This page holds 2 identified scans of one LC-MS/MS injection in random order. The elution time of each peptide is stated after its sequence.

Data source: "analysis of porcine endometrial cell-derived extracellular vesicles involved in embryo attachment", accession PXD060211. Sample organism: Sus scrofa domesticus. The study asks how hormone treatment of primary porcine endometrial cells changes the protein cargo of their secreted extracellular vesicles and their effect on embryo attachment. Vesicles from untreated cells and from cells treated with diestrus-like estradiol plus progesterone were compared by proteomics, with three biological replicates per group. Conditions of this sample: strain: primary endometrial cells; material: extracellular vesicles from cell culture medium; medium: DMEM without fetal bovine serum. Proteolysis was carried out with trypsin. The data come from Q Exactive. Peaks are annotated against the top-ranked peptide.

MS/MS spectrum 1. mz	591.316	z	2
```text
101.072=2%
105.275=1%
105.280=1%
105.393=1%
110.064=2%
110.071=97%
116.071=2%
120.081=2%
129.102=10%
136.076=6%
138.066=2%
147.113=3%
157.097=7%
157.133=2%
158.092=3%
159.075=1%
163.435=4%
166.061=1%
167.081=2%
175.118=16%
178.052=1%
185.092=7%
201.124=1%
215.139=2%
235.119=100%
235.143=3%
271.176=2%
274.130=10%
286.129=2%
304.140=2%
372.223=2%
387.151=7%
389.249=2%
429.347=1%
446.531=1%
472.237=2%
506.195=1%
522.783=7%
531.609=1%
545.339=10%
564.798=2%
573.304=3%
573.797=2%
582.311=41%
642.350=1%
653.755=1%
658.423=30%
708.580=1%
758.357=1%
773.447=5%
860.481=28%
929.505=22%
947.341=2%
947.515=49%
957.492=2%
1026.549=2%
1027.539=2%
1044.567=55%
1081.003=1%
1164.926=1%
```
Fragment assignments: {"b2": 235.119, "imm. H": 110.071, "y10": 1044.567, "y9": 947.515, "prec-H2O++": 582.311, "y6": 658.423, "y8": 860.481, "y9-H2O": 929.505, "y1": 175.118, "int GV-CO": 129.102, "y5": 545.339, "int GV": 157.097, "int PSSD": 387.151, "int PS": 185.092, "y10++": 522.783, "y7": 773.447, "y1-NH3": 158.092, "y3": 389.249, "y3-NH3": 372.223, "int TL": 215.139, "y10-H2O": 1026.549, "y10-NH3": 1027.539, "b3-H2O": 304.140, "int PS-H2O": 167.081, "y2-NH3": 271.176, "int VT": 201.124, "b5-H2O": 506.195}
Possible peptides:
- HPSSDLGVTLR [very high]
Eluted at 39.6 min

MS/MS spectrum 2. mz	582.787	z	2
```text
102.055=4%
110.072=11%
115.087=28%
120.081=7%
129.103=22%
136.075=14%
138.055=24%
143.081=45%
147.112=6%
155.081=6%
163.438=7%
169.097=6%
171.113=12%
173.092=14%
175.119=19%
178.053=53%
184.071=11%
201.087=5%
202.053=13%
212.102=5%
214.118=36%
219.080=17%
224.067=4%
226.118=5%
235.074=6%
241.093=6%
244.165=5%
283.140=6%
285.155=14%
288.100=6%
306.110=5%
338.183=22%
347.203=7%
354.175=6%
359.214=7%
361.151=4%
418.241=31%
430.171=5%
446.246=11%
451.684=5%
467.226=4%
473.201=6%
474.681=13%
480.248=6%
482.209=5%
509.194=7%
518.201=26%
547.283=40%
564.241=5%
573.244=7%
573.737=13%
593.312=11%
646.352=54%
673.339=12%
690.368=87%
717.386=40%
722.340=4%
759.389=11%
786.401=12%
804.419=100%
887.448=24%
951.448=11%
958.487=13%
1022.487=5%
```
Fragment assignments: {"y8": 804.419, "y6": 646.352, "b2": 143.081, "y5": 547.283, "y7": 717.386, "b3": 214.118, "y4": 418.241, "a2": 115.087, "y1": 175.119, "int AM[Oxidation]": 219.080, "int AT": 173.092, "y10-CH4SO": 958.487, "int AV": 171.113, "y8-H2O": 786.401, "y9": 951.448, "y3": 347.203, "int AT-H2O": 155.081, "int M[Oxidation]S": 235.074, "int AM[Oxidation]S-H2O": 288.100, "int EA": 201.087, "int AM[Oxidation]S": 306.110, "y10": 1022.487, "b5-H2O": 430.171, "y9-H2O++": 467.226, "b4": 361.151, "imm. E": 102.055}
Possible peptides:
- AAAM[Oxidation]SAVEAATR [very high]
Eluted at 26.6 min